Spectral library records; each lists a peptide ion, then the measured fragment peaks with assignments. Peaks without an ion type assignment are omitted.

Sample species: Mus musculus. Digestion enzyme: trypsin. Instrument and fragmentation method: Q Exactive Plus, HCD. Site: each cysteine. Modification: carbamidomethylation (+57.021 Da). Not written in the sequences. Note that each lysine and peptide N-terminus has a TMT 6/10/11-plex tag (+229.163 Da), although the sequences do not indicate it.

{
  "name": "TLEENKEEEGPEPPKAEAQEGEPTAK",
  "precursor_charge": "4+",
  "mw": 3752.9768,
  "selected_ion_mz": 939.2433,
  "ms2": {"1159.612": [12, "y9"],"1097.584": [14, "y17 2+"],"1037.192": [25, "b22 3+"],"975.503": [19, "b20 3+ isotope"],"975.174": [9, "b20 3+"],"960.515": [14, "y7"],"956.027": [50, "y14 2+"],"935.242": [47, "p-NH3 4+ isotope"],"934.992": [32, "p-NH3 4+"],"934.741": [17, "p-H2O 4+"],"922.464": [36, "b12 2+"],"907.503": [9, "y13 2+"],"866.125": [26, "b17 3+ isotope"],"865.792": [13, "b17 3+"],"831.473": [28, "y6"],"809.418": [21, "b10 2+"],"780.906": [36, "b9 2+"],"716.386": [21, "b8 2+"],"702.387": [20, "b4"],"651.866": [19, "b7 2+"],"645.410": [98, "y4"],"587.344": [11, "b6 2+"],"573.343": [17, "b3"],"548.357": [9, "y3"],"447.310": [24, "y2"],"376.274": [38, "y1"],"331.216": [22, "b1"],"323.208": [11, "y4 2+"],"230.169": [100, "tag ion"]}
}
Estimated confidence: confident

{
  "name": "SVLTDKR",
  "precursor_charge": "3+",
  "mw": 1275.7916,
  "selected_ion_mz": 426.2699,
  "ms2": {"745.426": [20, "b5"],"529.353": [9, "b3"],"420.267": [3, "p-H2O 3+"],"416.269": [16, "b2"],"388.274": [5, "a2"],"317.201": [11, "b1"],"266.691": [100, "y2 2+"],"258.178": [3, "y2-NH3 2+"],"230.169": [68, "tag ion"],"175.118": [24, "y1"],"158.092": [5, "y1-NH3"],"112.087": [4, "R-NH3 immonium"]}
}
Estimated confidence: confident

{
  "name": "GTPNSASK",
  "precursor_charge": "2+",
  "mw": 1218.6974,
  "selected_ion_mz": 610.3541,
  "ms2": {"844.430": [5, "b7"],"832.469": [40, "y6"],"757.402": [5, "b6"],"735.414": [6, "y5"],"686.364": [8, "b5"],"621.374": [8, "y4"],"601.349": [19, "p-H2O 2+"],"599.333": [6, "b4"],"534.344": [9, "y3"],"463.306": [24, "y2"],"388.238": [40, "b2"],"376.274": [18, "y1"],"360.243": [33, "a2"],"287.191": [22, "b1"],"259.196": [7, "a1"],"230.169": [100, "tag ion"],"212.102": [4, "PN internal"]}
}
Estimated confidence: confident